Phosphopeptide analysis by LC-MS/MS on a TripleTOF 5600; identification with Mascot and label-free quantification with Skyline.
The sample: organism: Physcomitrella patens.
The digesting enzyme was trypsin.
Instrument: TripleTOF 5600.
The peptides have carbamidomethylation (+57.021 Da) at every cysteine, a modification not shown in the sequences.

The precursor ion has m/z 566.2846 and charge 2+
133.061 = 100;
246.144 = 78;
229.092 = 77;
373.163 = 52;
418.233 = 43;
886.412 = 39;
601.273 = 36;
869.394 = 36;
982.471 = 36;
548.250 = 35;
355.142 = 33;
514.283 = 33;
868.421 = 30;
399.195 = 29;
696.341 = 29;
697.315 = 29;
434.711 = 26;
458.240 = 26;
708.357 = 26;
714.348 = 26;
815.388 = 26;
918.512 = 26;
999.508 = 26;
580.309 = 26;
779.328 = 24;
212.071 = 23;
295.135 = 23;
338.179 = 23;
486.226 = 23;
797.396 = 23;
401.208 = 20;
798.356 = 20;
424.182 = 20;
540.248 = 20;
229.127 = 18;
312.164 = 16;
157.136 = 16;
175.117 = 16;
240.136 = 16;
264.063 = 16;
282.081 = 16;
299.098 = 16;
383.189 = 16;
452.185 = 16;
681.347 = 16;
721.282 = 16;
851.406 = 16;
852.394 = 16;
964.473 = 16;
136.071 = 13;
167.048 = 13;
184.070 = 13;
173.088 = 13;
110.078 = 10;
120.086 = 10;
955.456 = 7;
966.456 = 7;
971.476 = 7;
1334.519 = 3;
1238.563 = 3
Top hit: NNSGIDITALN, near certain, 99%
Modified residues: none; Calculated mass: 1130.5568 Da; Precursor mass error: -1.9 ppm; Share of listed intensity explained: 50%; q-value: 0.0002; Observed mass: 1130.555 Da
Fragment matches:
y1	133.06
b2-NH3	212.07
b2	229.09
y2	246.14
b3-NH3	299.10
b4-H2O	355.14
y4-NH3	401.21
y4	418.23
b5	486.23
y5-NH3	514.28
b7-H2O	696.34
b7-NH3	697.32
b7	714.35
b8-NH3	798.36
b8	815.39
b9-H2O	868.42
b9-NH3	869.39
b9	886.41
b10-NH3	982.47
b10	999.51